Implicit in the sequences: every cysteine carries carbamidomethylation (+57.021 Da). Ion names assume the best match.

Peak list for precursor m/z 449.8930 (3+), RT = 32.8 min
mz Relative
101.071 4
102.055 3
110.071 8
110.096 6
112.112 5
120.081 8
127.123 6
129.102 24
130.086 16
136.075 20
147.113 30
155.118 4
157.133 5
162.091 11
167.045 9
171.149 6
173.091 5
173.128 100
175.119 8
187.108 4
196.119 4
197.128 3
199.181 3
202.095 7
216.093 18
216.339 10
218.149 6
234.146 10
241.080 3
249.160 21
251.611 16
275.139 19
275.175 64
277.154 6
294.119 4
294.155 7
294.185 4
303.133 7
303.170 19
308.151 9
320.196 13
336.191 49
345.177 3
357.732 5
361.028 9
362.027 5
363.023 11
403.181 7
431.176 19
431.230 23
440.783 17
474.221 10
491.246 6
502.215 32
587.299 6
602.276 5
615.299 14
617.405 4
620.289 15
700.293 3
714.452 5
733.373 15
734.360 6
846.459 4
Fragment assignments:
  147.113 y1 +K
  234.146 y2 +S
  491.246 y4 +EQ
  620.289 y5 +E
  733.373 y6 +L
  846.459 y7 +L
  294.119 b2 +RD[+21.9819]
  431.176 b3 +H
  216.093 b3^2+
  502.215 b4 +A
  251.611 b4^2+
  615.299 b5 +L
  308.151 b5^2+
  129.102 y1-H2O
  130.086 y1-NH3
  345.177 y3-NH3
  173.091 y3-NH3^2+
  474.221 y4-NH3
  602.276 y5-H2O
  403.181 a3
  101.071 immonium Q
  102.055 immonium E
  110.071 immonium H
Possible sequences:
  RDHALLEEQSK + a sodium ion in place of a proton (+21.982 Da) (site open) (prob. 90%)
Protein match: Alpha-actinin-4 (Actn4, P57780); Measured neutral mass: 1346.657 Da

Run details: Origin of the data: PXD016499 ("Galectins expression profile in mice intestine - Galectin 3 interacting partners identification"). Organism: Mus musculus. Recorded for this sample: strain: C57BL/6; material: jejunum enterocytes. Proteins were digested with trypsin. Spectra were acquired by HCD fragmentation.